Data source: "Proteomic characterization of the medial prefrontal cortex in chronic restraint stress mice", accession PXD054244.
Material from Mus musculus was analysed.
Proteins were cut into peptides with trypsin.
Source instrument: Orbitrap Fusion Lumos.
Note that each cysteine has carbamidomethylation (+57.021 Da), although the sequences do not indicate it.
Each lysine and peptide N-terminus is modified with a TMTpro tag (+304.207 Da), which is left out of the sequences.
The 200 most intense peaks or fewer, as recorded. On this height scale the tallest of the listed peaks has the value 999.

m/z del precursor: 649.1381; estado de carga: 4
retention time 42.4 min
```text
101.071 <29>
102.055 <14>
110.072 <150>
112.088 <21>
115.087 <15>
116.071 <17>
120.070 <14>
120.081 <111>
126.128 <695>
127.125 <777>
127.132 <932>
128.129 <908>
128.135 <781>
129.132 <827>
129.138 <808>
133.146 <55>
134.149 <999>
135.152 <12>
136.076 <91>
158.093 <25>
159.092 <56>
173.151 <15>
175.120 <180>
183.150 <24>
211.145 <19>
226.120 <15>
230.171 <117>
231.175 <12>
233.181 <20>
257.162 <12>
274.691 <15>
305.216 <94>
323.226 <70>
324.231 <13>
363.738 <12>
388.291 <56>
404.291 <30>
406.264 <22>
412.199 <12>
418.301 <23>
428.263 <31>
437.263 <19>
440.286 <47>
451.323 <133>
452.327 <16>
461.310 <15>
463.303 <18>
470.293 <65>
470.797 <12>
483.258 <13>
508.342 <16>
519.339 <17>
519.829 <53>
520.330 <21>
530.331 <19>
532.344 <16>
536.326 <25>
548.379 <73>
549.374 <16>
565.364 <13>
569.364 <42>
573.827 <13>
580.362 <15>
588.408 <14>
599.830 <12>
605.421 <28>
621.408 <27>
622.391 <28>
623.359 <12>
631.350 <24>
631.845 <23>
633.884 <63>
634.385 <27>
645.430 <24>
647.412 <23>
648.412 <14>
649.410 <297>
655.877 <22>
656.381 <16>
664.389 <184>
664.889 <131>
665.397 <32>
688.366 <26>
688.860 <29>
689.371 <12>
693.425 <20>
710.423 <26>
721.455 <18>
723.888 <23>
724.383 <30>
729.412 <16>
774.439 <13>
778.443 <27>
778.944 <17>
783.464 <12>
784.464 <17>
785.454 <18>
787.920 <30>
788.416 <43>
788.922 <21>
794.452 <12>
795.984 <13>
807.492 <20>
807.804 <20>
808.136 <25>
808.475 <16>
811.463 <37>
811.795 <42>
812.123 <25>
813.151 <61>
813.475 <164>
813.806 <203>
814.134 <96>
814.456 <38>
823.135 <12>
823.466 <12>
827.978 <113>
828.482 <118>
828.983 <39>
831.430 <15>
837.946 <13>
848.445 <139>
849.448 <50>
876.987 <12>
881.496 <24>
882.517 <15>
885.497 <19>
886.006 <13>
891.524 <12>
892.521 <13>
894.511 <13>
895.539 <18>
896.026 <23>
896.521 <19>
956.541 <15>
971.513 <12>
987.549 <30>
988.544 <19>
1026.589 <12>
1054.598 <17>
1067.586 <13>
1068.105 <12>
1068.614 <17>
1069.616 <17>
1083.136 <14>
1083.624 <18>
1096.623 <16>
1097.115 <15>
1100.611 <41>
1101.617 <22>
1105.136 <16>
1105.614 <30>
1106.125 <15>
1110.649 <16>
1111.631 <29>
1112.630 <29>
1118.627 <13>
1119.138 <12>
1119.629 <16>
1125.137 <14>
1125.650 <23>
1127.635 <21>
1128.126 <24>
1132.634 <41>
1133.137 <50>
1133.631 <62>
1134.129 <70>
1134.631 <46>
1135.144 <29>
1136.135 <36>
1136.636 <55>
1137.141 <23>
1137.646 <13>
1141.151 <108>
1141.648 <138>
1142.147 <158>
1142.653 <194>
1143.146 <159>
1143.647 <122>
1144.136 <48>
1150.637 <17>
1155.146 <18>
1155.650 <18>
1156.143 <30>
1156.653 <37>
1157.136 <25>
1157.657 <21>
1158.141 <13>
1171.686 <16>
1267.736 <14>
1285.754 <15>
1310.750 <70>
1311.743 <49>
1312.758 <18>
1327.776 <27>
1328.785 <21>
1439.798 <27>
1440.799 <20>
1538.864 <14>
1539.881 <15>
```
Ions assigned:
m/z 175.12: y1 +R
m/z 848.45: y6
m/z 1327.78: y10
m/z 664.39: y10 2+
m/z 778.44: y12 2+ +VE
m/z 827.98: y13 2+ +V
m/z 885.50: y14 2+ +D
m/z 470.29: b3 2+ +SKD
m/z 519.83: b4 2+ +V
m/z 569.36: b5 2+ +V
m/z 633.88: b6 2+ +E
m/z 158.09: y1-NH3
m/z 257.16: y2-NH3
m/z 1100.61: y8-NH3
m/z 1310.75: y10-NH3
m/z 655.88: y10-NH3 2+
m/z 1439.80: y11-NH3
m/z 1538.86: y12-NH3
m/z 876.99: y14-NH3 2+
m/z 324.23: internal PLL
m/z 412.20: internal PQW
m/z 647.41: internal KDV
m/z 101.07: imm. Q
m/z 102.06: imm. E
m/z 112.09: imm. R-NH3
m/z 136.08: imm. Y
m/z 159.09: imm. W
m/z 305.22: whole tag
m/z 126.13: reporter ion
m/z 127.13: reporter ion
m/z 127.13: reporter ion
m/z 128.13: reporter ion
m/z 128.14: reporter ion
m/z 129.13: reporter ion
m/z 129.14: reporter ion
m/z 133.15: reporter ion
m/z 134.15: reporter ion
m/z 135.15: reporter ion
m/z 470.80: b3 2+ M+1
m/z 520.33: b4 2+ M+1
m/z 634.39: b6 2+ M+1
m/z 648.41: internal KDV M+1
m/z 656.38: y10-NH3 2+ M+1
m/z 664.89: y10 2+ M+1
m/z 665.40: y10 2+ M+2
m/z 778.94: y12 2+ M+1
m/z 828.48: y13 2+ M+1
m/z 828.98: y13 2+ M+2
m/z 849.45: y6 M+1
m/z 886.01: y14 2+ M+1
m/z 1101.62: y8-NH3 M+1
m/z 1311.74: y10-NH3 M+1
m/z 1328.79: y10 M+1
m/z 1440.80: y11-NH3 M+1
Call: SKDVVEPLLRPQWYVR (confidence 0.90)
Modified residues: only the fixed ones; Calculated monoisotopic mass: 2592.5037 Da; Error: +7.5 ppm; Explained intensity: 63%; Bond coverage: 7 of 15; From protein: Valine--tRNA ligase (Vars1, Q9Z1Q9); Residues: 665-680; Measured neutral mass: 2592.523 Da